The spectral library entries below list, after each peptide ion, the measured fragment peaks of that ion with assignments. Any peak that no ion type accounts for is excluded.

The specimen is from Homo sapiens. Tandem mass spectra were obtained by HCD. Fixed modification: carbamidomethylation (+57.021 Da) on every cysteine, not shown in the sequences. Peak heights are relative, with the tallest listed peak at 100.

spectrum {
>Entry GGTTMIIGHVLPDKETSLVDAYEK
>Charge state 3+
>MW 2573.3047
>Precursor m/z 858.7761
Ion m/z  abundance  ion
110.0713  31  H immonium
129.1019  55  y1-H2O+
136.0756  58  Y immonium
147.1125  30  y1+
185.1645  66  int VL-CO
195.0872  29  int GH
213.1594  67  int VL
258.1437  36  y2-H2O+
276.1540  32  y2+
294.1548  39  int GHV
299.1342  63  b4-H2O+
407.2388  40  int IGHV
430.1700  51  b5-H2O+
439.2181  45  y3+
448.1840  29  b5+
510.2556  63  y4+
543.2562  26  b6-H2O+
625.2803  40  y5+
641.8276  27  y11++
724.3471  33  y6+
747.8693  45  y13++
775.4013  26  b15++
804.4100  28  y14++
837.4314  29  y7+
868.4261  29  b9+
924.4591  48  y8+
950.9863  95  y17++
967.5004  37  b10+
1007.5285  100  y18++
1064.0767  55  y19++
1064.5698  97  y19++ 13C
1080.5881  96  b11+
1129.5862  46  y20++
1130.0846  88  y20++ 13C
1154.5444  46  y10+
1494.7273  66  y13+
1607.8193  29  y14+
}
Certainty: 0.99